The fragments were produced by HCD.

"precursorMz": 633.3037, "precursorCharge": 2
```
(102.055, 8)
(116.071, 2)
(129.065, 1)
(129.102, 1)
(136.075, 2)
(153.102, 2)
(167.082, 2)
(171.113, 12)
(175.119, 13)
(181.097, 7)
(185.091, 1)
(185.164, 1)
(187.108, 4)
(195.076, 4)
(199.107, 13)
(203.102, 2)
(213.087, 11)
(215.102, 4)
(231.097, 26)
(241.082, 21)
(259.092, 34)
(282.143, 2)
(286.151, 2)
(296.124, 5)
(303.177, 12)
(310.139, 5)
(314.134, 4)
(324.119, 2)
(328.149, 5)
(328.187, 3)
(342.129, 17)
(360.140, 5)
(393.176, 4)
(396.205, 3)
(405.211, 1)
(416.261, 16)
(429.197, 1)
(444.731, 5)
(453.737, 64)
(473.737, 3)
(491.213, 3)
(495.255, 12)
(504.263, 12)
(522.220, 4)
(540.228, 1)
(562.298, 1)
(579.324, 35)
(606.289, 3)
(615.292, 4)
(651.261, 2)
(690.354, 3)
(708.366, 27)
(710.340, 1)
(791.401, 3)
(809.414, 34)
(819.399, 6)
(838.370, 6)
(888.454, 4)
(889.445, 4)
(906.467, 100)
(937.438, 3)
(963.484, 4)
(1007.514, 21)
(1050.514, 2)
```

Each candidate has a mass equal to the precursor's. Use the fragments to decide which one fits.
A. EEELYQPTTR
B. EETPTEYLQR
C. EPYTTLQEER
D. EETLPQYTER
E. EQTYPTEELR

Answer: B, EETPTEYLQR. Matched fragment ions of the b and y series: 4 for A, 13 for B, 2 for C, 8 for D and 2 for E.

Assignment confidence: confident
Fragment assignments: 102.06: a1+, 136.08: imm(Y), 171.11: internal TP-CO, 175.12: y1+, 181.10: internal TP-H2O, 199.11: internal TP, 231.10: a2+, 241.08: b2-H2O+, 259.09: b2+, 286.15: y2-NH3+, 303.18: y2+, 310.14: internal ETP-H2O, 328.15: internal ETP, 342.13: b3-H2O+, 360.14: b3+, 396.21: y6-H2O++, 405.21: y6++, 416.26: y3+, 429.20: internal ETPT, 444.73: y7-H2O++, 453.74: y7++, 491.21: internal PTEY, 495.26: y8-H2O++, 504.26: y8++, 540.23: b5-H2O+, 562.30: y4-NH3+, 579.32: y4+, 690.35: y5-H2O+, 708.37: y5+, 791.40: y6-H2O+, 809.41: y6+, 888.45: y7-H2O+, 889.45: y7-NH3+, 906.47: y7+, 1007.51: y8+